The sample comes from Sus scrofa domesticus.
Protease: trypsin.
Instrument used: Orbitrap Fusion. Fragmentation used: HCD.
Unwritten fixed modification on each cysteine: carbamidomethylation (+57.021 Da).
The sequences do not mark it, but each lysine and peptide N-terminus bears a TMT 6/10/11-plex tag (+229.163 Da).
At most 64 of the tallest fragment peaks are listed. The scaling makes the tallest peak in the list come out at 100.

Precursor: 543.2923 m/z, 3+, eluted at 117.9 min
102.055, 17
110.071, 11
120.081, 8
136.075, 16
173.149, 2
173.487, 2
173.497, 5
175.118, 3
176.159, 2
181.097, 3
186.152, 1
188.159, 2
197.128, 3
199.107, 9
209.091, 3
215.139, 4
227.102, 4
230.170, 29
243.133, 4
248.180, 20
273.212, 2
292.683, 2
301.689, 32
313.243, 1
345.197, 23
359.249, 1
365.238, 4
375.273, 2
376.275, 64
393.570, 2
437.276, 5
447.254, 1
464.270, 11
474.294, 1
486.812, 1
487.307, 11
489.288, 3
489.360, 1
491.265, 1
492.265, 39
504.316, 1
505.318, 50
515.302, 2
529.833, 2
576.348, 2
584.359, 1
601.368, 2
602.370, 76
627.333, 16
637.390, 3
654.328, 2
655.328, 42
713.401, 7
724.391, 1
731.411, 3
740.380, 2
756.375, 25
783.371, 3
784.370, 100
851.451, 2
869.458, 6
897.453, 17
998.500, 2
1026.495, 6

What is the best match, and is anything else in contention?
* DFYELEPEK (prob. 0.99)

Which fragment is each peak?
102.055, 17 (Imm-E)
110.071, 11 (?)
120.081, 8 (Imm-F)
136.075, 16 (Imm-Y)
173.149, 2 (?)
173.487, 2 (?)
173.497, 5 (?)
175.118, 3 (?)
176.159, 2 (?)
181.097, 3 (?)
186.152, 1 (?)
188.159, 2 (?)
197.128, 3 (?)
199.107, 9 (int EP-CO)
209.091, 3 (int EP-H2O)
215.139, 4 (int EL-CO)
227.102, 4 (int EP)
230.170, 29 (tag ion)
243.133, 4 (int EL)
248.180, 20 (?)
273.212, 2 (?)
292.683, 2 (y3-H2O^2+)
301.689, 32 (y3^2+)
313.243, 1 (?)
345.197, 23 (b1)
359.249, 1 (y1-NH3)
365.238, 4 (?)
375.273, 2 (?)
376.275, 64 (y1)
393.570, 2 (?)
437.276, 5 (?)
447.254, 1 (?)
464.270, 11 (a2)
474.294, 1 (?)
486.812, 1 (?)
487.307, 11 (y2-H2O)
489.288, 3 (?)
489.360, 1 (?)
491.265, 1 (?)
492.265, 39 (b2)
504.316, 1 (?)
505.318, 50 (y2)
515.302, 2 (?)
529.833, 2 (?)
576.348, 2 (?)
584.359, 1 (y3-H2O)
601.368, 2 (?)
602.370, 76 (y3)
627.333, 16 (a3)
637.390, 3 (?)
654.328, 2 (?)
655.328, 42 (b3)
713.401, 7 (y4-H2O)
724.391, 1 (?)
731.411, 3 (y4)
740.380, 2 (?)
756.375, 25 (a4)
783.371, 3 (?)
784.370, 100 (b4)
851.451, 2 (?)
869.458, 6 (a5)
897.453, 17 (b5)
998.500, 2 (a6)
1026.495, 6 (b6)

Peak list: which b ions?
b1, b2, b3, b4, b5 and b6.

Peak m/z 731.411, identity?
That's y4 at m/z 731.411, in other words the last 4 residues (EPEK), charge 1+.